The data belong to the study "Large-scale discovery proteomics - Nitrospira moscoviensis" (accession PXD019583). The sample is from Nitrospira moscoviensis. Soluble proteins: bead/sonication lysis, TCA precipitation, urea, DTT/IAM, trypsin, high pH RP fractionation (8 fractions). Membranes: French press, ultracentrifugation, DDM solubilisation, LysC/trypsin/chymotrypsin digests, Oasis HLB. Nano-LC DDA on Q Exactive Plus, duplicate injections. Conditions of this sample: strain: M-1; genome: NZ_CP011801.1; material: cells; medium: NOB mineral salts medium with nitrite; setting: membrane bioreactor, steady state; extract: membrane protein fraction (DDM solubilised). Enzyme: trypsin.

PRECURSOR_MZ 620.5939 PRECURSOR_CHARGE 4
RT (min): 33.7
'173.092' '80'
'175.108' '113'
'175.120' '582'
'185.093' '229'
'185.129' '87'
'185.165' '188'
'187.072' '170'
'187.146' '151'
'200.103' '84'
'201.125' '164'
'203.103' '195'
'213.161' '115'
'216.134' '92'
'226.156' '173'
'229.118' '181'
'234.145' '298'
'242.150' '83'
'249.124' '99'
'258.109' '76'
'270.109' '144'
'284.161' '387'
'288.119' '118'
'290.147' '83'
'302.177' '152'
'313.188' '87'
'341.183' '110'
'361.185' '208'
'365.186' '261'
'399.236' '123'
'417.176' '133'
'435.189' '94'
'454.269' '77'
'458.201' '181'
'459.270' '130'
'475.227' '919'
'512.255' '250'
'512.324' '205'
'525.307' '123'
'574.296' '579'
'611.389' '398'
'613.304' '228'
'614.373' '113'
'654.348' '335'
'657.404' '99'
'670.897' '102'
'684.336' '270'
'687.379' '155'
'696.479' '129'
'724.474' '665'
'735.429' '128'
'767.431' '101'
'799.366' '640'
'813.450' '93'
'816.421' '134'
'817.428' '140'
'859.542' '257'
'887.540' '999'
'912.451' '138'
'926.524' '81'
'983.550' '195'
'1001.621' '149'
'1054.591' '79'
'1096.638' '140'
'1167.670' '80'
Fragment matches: {"234.145": "y2 +SK", "365.186": "y3 +M", "512.255": "y4 +F", "613.304": "y5 +T", "684.336": "y6 +A", "799.366": "y7 +D", "912.451": "y8 +I", "203.103": "b2 +TT", "216.134": "y2-H2O", "185.093": "b2-H2O", "284.161": "b3-H2O", "175.108": "a2", "258.109": "int(AGE)", "270.109": "int(DAT-H2O)", "288.119": "int(DAT)", "313.188": "int(ALQ)", "435.189": "int(DATF)"}
Peptide matches:
#1 TTVLKDKIALQAGEVIDATFMSK [0.90]
PTMs: none; Elemental formula: C110H187N27O35S; Backbone bonds with an ion: 8 of 22; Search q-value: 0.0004; Protein: Isocitrate dehydrogenase [NADP] (idh, A0A0K2G8E9); Protein positions: 208-230; Species: Nitrospira moscoviensis; Observed mass: 2478.346 Da